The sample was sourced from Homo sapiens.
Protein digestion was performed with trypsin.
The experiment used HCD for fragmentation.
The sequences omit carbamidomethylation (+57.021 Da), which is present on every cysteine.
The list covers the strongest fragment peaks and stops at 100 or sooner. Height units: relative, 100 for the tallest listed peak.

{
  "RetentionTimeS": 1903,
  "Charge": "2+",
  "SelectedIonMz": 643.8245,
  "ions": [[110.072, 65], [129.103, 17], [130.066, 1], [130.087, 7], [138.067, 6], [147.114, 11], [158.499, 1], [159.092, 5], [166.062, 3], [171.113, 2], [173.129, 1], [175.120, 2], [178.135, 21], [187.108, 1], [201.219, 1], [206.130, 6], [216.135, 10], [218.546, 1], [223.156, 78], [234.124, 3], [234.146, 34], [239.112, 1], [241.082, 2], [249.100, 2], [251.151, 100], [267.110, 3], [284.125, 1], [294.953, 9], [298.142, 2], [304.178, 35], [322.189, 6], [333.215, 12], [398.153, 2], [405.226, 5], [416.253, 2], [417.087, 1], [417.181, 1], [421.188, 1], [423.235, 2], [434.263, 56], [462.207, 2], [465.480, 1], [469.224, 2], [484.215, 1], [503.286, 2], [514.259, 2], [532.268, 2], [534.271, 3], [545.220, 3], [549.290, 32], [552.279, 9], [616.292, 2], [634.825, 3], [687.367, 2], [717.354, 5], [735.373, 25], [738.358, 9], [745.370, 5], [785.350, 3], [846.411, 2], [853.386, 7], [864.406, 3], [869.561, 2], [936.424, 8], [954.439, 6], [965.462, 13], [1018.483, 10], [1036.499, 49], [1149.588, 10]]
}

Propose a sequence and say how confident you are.
- HLATEWN(+0.98)TVSK	99%

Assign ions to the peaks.
  110.072 immonium H
  129.103 y1-H2O
  130.087 y1-NH3
  147.114 y1
  159.092 immonium W
  187.108 internal-VS
  216.135 y2-H2O
  223.156 a2
  234.146 y2
  251.151 b2
  304.178 b3-H2O
  322.189 b3
  333.215 y3
  405.226 b4-H2O
  416.253 y4-H2O
  417.181 internal-TEW
  423.235 b4
  434.263 y4
  532.268 y5-NH3
  534.271 b5-H2O
  549.290 y5
  552.279 b5
  634.825 parent-H2O²⁺
  717.354 y6-H2O
  735.373 y6
  738.358 b6
  853.386 b7
  864.406 y7
  936.424 b8-H2O
  954.439 b8
  965.462 y8
  1018.483 y9-H2O
  1036.499 y9
  1149.588 y10

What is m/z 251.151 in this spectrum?
The peak at m/z 251.151 is b2: the first 2 residues (HL), charge 1+.

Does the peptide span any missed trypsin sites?
No.

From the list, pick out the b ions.
b2, b3, b4, b5, b6, b7 and b8.

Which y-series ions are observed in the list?
y1, y2, y3, y4, y5, y6, y7, y8, y9 and y10.